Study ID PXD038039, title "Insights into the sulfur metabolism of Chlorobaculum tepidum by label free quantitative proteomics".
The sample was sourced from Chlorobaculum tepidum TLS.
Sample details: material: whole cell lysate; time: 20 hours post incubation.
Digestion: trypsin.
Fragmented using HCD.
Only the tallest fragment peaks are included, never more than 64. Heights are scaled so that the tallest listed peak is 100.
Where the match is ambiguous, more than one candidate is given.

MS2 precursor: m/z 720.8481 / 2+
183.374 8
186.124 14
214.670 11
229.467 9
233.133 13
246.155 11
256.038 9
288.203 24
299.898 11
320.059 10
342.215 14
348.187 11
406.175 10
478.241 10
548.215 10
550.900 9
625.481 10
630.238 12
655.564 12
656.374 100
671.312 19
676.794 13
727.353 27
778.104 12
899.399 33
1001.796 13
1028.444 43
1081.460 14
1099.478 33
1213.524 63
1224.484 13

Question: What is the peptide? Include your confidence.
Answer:
1. VKNAEGDYGFNAR (0.99)

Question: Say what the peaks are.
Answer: 246.155 = y2, 342.215 = b3, 671.312 = y12^2, 727.353 = y6, 899.399 = y8, 1028.444 = y9, 1081.460 = y10-H2O, 1099.478 = y10, 1213.524 = y11

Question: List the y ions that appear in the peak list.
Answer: y2, y6, y8, y9, y10, y11 and y12.

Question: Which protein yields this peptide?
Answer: Chaperonin GroEL (groEL, Q8KF02), residues 470 to 482.